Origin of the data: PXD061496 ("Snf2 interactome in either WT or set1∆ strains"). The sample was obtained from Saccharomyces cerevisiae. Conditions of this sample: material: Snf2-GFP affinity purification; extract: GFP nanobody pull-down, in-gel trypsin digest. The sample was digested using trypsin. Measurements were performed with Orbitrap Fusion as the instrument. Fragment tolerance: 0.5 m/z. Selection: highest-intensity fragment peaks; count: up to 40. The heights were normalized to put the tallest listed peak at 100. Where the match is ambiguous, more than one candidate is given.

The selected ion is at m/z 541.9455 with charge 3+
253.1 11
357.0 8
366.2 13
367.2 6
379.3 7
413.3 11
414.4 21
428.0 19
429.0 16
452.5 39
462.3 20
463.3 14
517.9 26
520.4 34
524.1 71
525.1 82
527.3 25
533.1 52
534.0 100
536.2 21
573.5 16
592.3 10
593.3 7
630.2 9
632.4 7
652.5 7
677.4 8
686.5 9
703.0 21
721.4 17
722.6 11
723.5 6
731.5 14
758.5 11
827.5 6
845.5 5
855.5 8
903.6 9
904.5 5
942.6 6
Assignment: DHLIIEPEE[Carbamidomethyl]EKSK
Chance of being right: 30%
Other contenders: DHLIIEPEEE[Carbamidomethyl]KSK - 30%; DHLIIEPEEEK[Carbamidomethyl]SK - 10%
Observed mass: 1622.815 Da
Fragment ions for the first candidate: 253.1 [b2] | 366.2 [b3] | 452.5 [y7++] | 536.2 [prec-H2O+++] | 573.5 [y9++] | 592.3 [b5] | 630.2 [y10++] | 677.4 [y5] | 686.5 [y11++] | 721.4 [b6] | 903.6 [y7] | 904.5 [y7 13C]